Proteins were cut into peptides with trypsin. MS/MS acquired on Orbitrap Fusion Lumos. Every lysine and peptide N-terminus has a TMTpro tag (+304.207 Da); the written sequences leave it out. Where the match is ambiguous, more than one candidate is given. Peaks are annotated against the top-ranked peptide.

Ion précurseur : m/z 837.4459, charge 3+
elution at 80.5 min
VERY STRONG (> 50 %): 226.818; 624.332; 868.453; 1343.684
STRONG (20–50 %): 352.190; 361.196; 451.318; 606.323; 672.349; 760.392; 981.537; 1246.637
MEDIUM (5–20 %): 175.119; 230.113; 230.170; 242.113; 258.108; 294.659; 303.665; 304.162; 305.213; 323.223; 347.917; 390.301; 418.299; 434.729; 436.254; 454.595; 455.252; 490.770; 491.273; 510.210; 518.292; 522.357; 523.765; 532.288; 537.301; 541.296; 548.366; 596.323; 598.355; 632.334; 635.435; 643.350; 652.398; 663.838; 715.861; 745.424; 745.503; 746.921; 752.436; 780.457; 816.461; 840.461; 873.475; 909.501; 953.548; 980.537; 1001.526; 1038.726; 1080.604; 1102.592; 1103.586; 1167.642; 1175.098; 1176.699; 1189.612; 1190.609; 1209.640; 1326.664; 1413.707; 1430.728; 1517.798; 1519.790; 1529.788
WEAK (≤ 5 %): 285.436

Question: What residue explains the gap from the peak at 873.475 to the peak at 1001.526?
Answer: Between the peaks lies a gap of 128.051, matching glutamine (Q), for which the residue mass is 128.059.

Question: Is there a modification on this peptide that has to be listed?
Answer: No, nothing to report.

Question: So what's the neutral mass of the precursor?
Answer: M = (m/z − 1.00728) × 3 = 2509.316 Da.

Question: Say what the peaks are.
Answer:
175.119 → y1 +R
304.162 → y2 +E
518.292 → y4 +TI
632.334 → y5 +N
760.392 → y6 +Q
873.475 → y7 +I
1001.526 → y8 +Q
1102.592 → y9 +T
1189.612 → y10 +S
1246.637 → y11 +G
1343.684 → y12 +P
672.349 → y12^2
1430.728 → y13 +S
715.861 → y13^2
1529.788 → y14 +V
436.254 → b1 +M
537.301 → b2 +T
624.332 → b3 +S
868.453 → b5 +PF
981.537 → b6 +L
1080.604 → b7 +V
1167.642 → b8 +S
1326.664 → y12-17
663.838 → y12-17^2
606.323 → b3-18
840.461 → a5
953.548 → a6
230.113 → internal TQ
242.113 → internal SPG
305.213 → tag ion
1103.586 → y9 13C
1190.609 → y10 13C

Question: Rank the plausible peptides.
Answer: MTSPFLVSPGSTQIQNTIER
Confidence: 0.99
Also possible: none close